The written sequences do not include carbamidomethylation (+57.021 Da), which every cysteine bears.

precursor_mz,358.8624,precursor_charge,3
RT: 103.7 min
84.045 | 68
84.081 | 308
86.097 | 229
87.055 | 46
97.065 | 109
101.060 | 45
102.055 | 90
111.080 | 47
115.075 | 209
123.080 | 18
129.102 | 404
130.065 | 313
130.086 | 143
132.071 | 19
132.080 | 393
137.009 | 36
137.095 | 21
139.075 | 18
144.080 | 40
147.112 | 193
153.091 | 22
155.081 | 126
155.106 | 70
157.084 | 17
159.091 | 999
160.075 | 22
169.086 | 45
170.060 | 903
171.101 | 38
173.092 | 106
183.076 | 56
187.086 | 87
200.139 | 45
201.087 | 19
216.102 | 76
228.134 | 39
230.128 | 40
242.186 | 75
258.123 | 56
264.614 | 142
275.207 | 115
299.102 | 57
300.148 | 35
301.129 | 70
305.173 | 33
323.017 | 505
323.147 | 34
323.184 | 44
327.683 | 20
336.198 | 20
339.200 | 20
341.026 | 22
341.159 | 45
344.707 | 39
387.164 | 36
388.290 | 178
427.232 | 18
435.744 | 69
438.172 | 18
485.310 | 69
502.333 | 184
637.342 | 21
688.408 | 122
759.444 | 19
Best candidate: WEAWNLKK
Reliability: 0.99
Lower-ranked matches: none
Mods: none
Elemental formula: C52H75N13O12
Monoisotopic mass: 1073.5658 Da
Mass error: -0.4 ppm
Share of listed intensity explained: 44%
Backbone bonds with an ion: 6 of 7
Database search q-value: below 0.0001
Peak labels: 84.045 -> Imm-E-H2O; 84.081 -> Imm-K-NH3; 86.097 -> Imm-L/I; 87.055 -> Imm-N; 102.055 -> Imm-E; 129.102 -> y1-H2O; 130.086 -> y1-NH3; 147.112 -> y1; 159.091 -> Imm-W; 275.207 -> y2; 336.198 -> y5-NH3 2+; 344.707 -> y5 2+; 387.164 -> b3; 388.290 -> y3; 435.744 -> y7-H2O 2+; 485.310 -> y4-NH3; 502.333 -> y4; 688.408 -> y5; 759.444 -> y6

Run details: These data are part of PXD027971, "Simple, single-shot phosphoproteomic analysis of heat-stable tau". Species listed for the study: Macaca mulatta and Rattus norvegicus. Enzyme used for proteolysis: trypsin. Spectra were acquired on Q Exactive.